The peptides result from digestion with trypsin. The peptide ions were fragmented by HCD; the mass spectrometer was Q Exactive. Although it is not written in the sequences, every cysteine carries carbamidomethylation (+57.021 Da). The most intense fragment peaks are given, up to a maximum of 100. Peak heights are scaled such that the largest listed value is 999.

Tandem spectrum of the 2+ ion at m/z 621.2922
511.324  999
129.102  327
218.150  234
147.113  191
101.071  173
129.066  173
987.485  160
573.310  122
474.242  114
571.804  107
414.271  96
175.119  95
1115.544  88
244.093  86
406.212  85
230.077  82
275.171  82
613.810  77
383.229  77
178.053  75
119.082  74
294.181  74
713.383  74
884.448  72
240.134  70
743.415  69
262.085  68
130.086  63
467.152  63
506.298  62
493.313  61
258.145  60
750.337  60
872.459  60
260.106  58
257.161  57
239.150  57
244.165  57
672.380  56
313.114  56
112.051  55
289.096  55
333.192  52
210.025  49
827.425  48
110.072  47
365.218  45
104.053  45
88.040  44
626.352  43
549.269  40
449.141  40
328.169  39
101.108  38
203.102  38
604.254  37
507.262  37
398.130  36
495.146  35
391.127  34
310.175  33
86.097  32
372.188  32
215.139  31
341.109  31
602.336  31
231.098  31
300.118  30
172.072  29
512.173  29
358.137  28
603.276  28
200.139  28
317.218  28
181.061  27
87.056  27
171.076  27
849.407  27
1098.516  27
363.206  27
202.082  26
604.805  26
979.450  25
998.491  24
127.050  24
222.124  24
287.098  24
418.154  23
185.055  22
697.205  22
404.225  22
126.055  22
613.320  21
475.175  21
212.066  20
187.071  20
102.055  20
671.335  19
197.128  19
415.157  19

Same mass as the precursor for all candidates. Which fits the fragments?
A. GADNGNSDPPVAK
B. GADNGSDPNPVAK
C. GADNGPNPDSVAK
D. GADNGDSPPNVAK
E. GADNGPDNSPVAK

A fits best.

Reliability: 0.99
Peak labels:
511.324 y5
129.102 y1-H2O
218.150 y2
147.113 y1
101.071 a2
129.066 b2
414.271 y4
244.093 b3
294.181 int. PPV
713.383 y7
884.448 y9
130.086 y1-NH3
827.425 y8
365.218 int. PPVA
88.040 imm(D)
626.352 y6
101.108 imm(K)
398.130 b5-NH3
341.109 b4-NH3
300.118 int. SDP
512.173 b6-NH3
358.137 b4
200.139 y2-H2O
317.218 y3
87.056 imm(N)
998.491 y10
287.098 int. DNG
415.157 b5